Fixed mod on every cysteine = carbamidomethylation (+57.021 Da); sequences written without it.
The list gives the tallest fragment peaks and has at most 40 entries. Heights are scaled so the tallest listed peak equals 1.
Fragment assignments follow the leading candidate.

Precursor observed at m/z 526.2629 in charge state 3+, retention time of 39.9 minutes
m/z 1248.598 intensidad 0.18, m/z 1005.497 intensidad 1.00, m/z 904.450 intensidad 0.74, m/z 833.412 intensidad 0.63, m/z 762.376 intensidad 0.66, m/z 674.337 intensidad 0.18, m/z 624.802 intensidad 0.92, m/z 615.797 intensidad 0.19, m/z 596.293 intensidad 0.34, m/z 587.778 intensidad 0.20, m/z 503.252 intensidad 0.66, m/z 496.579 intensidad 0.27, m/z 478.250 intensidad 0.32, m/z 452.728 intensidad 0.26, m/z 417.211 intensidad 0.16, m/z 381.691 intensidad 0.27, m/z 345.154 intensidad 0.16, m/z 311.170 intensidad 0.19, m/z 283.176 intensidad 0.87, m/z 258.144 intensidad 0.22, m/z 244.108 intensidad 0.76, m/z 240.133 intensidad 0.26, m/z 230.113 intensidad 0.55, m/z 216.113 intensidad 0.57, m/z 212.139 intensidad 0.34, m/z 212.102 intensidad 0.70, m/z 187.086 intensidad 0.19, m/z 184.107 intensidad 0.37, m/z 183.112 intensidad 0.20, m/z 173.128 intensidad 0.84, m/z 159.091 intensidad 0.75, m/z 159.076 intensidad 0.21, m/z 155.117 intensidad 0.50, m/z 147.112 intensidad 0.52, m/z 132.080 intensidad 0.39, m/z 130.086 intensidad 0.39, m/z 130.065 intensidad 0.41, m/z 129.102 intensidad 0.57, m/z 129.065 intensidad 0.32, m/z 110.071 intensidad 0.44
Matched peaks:
ion	m/z
y1	147.112
y4	478.250
y6	762.376
y6(2+)	381.691
y7	833.412
y7(2+)	417.211
y8	904.450
y8(2+)	452.728
y9	1005.497
y9(2+)	503.252
y10(2+)	596.293
y11	1248.598
y11(2+)	624.802
y12(2+)	674.337
b2	129.065
b3	230.113
y1-H2O	129.102
y1-NH3	130.086
y2-H2O	258.144
y10-NH3(2+)	587.778
y11-H2O(2+)	615.797
b3-H2O	212.102
b4-H2O	311.170
internal GT	159.076
internal GW-CO	216.113
internal GW	244.108
internal GWT	345.154
Imm-H	110.071
Imm-W	159.091
Interpretation: AGTVGWTAAHFTTEK
Certainty: 99%
Precursor error: -0.8 ppm; Matched intensity: 74%; Backbone bonds with an ion: 10 of 14; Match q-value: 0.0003

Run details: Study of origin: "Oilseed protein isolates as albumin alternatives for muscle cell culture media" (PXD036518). Recorded for this sample: organism: Brassica napus; material: rapeseed protein isolate; extract: alkaline extraction, acid precipitation, soluble at pH 7.2, ultrafiltration 3 kDa. Cleavage enzyme: trypsin. How were the spectra acquired? On Orbitrap Exploris 480, using HCD.